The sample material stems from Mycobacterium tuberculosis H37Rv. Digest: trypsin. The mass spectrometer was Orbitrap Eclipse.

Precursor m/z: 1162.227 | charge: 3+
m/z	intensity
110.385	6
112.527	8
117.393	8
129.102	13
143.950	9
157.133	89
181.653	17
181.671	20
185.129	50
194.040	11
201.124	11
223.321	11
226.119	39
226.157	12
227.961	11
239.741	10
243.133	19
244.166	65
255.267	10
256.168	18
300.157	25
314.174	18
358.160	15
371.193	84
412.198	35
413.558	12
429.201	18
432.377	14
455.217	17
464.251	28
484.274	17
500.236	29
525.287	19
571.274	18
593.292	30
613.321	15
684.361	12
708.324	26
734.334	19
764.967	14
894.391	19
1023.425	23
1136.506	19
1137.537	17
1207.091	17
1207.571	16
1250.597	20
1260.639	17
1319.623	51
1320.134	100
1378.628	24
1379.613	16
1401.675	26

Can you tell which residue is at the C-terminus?
Lysine (K)

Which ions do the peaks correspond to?
y22++ M+1	1320.134
a2+	157.133
b4+	371.193
y2+	244.166
y22++	1319.623
b2+	185.129
internal PQ	226.119
internal PQW	412.198
y5+	593.292
y4+	464.251
y6+	708.324
internal IAD	300.157
y12+	1378.628
y9+	1023.425
y10+	1136.506
y8+	894.391
internal IE	243.133
internal IEA	314.174
b3+	256.168
internal ADIE	429.201
y20++	1207.091
b5+	484.274
b6+	613.321
internal DIE	358.160
y1-H2O+	129.102
b7+	684.361
y2-H2O+	226.157
internal IS	201.124

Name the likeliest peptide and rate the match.
* AIADIEAYPQWISEYKEVEILEADDEGYPK [0.99]

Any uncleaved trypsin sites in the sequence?
missed=1; after K16.

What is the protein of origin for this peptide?
Conserved protein TB16.3 (TB16.3, O53519), residues 21 to 50.

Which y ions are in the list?
y2, y4, y5, y6, y8, y9, y10, y12, y20 and y22.